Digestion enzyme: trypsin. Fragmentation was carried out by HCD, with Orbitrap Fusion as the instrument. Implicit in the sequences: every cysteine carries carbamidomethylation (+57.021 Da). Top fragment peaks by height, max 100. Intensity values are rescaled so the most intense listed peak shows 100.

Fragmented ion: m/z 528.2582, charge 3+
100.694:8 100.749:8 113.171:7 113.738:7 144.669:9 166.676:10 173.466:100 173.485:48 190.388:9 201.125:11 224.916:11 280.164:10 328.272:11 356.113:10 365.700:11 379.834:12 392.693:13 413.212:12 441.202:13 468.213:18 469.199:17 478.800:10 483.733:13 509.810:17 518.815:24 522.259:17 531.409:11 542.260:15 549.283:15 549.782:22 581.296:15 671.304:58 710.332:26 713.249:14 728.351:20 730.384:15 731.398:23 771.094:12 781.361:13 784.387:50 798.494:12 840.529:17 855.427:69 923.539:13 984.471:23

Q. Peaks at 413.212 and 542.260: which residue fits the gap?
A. The difference is 129.048, which corresponds to glutamate (E), residue mass 129.043.

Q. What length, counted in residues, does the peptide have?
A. 13 amino acid residues.

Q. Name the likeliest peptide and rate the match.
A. QEDILEALEEHEK
ID confidence: firm, 99%

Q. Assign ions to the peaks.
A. 855.427 = y7, 671.304 = y5, 784.387 = y6, 984.471 = y8, 728.351 = b6, 468.213 = b4-H2O, 469.199 = b4-NH3, 522.259 = precursor-H2O+++, 581.296 = b5-H2O, 542.260 = y4, 549.283 = y9++, 392.693 = y6++, 483.733 = y8-H2O++, 413.212 = y3, 356.113 = b3-NH3